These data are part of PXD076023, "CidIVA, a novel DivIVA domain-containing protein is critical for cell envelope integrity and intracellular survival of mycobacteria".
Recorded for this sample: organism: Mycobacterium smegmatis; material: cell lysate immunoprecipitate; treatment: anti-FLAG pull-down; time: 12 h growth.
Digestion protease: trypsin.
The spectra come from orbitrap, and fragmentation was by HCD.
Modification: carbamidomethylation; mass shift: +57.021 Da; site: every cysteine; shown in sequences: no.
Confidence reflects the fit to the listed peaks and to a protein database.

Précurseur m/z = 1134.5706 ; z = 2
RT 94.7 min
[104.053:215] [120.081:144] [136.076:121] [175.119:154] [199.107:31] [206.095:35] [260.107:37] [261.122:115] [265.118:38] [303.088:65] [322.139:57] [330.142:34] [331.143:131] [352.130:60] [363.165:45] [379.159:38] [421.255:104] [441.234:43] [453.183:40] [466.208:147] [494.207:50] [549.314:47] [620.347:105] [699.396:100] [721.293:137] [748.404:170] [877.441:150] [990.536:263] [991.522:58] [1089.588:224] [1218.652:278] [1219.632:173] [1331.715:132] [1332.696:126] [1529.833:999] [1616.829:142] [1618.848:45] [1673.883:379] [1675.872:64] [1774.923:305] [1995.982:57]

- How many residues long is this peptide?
  The peptide is 21 residues long.

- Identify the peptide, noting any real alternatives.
  AAMGYTGSPTIEVLQ[+0.9840]QAQFVR
Certainty: 0.95

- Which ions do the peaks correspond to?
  {"y1 +R": 175.119, "y3 +FV": 421.255, "y4 +Q": 549.314, "y5 +A": 620.347, "y6 +Q": 748.404, "y8 +LQ[+0.9840]": 990.536, "y10 +EV": 1218.652, "y13 +PTI": 1529.833, "y15 +GS": 1673.883, "y16 +T": 1774.923, "b4": 331.143, "b5 +Y": 494.207, "b8-H2O": 721.293, "a5": 466.208, "internal PT": 199.107, "internal AMG": 260.107, "internal YT": 265.118, "internal GYT": 322.139, "internal MGY": 352.130, "internal GYTG": 379.159, "internal PTIE": 441.234, "internal MGYT": 453.183, "imm. M": 104.053, "imm. F": 120.081, "imm. Y": 136.076}

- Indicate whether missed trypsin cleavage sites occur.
  The peptide contains none.

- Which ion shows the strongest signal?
  Assignment for m/z 1529.833: y13, i.e. the last 13 residues (PTIEVLQQAQFVR), charge 1+.

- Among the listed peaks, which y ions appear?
  y1, y3, y4, y5, y6, y8, y10, y13, y15 and y16.